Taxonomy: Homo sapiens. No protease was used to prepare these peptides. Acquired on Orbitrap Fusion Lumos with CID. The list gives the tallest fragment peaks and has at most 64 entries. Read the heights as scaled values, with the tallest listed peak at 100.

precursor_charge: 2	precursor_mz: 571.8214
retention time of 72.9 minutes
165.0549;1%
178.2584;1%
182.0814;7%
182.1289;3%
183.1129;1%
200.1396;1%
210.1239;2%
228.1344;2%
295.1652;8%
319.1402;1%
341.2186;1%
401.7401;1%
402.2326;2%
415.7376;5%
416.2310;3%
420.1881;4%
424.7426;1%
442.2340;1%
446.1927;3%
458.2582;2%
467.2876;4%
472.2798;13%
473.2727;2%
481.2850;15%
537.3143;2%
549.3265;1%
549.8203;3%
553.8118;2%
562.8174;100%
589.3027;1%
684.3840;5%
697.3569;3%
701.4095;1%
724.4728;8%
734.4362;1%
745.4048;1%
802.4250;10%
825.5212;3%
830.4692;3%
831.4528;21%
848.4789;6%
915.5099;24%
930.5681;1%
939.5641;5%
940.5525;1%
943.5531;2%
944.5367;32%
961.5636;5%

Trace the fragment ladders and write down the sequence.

Precursor m/z 571.8214 at 2+ works out to 1141.628 Da neutral mass.

y series, C-terminal residue first, counted from water plus a proton (19.018):
y1 182.0814: +163.0636 = Y
y2 295.1652: +113.0838 = L/I
y3 442.2340: +147.0688 = F
y4 589.3027: +147.0687 = F
y5 745.4048: +156.1021 = R
y6 802.4250: +57.0202 = G
y7 915.5099: +113.0849 = L/I
Delta mass, final y ion to intact peptide (MH+): 227.13 = maybe A + R, or L/I + N, or Q + V; order not shown

The b ladder begins at 1.007 (a proton) and is read from the N-terminus:
b2 228.1344: +227.1271 = maybe A + R, or L/I + N, or Q + V; order not shown
b3 341.2186: +113.0842 = L/I
b ion 701.4095: +360.1909 = residues left unassigned
b ion 848.4789: +147.0694 = F
b ion 961.5636: +113.0847 = L/I
Last b ion to MH+ minus water: 163.06 = Y

These singly charged ions give only part of the sequence: <gap 227.1271>LGRFFLY. Read L as L or I.

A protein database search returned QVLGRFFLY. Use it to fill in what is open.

QV weighs 227.127, for the gap of 227.1271.
The whole peptide comes to 1141.628 Da, against 1141.628 measured.

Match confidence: 0.99
Peak identities:
* 182.0814 = y1
* 295.1652 = y2
* 442.2340 = y3
* 589.3027 = y4
* 745.4048 = y5
* 802.4250 = y6
* 915.5099 = y7
* 458.2582 = y7++
* 228.1344 = b2
* 341.2186 = b3
* 701.4095 = b6
* 848.4789 = b7
* 424.7426 = b7++
* 961.5636 = b8
* 481.2850 = b8++
* 210.1239 = b2-H2O
* 537.3143 = b5-NH3
* 684.3840 = b6-NH3
* 830.4692 = b7-H2O
* 831.4528 = b7-NH3
* 415.7376 = b7-H2O++
* 416.2310 = b7-NH3++
* 943.5531 = b8-H2O
* 944.5367 = b8-NH3
* 472.2798 = b8-H2O++
* 200.1396 = a2
* 562.8174 = p-H2O++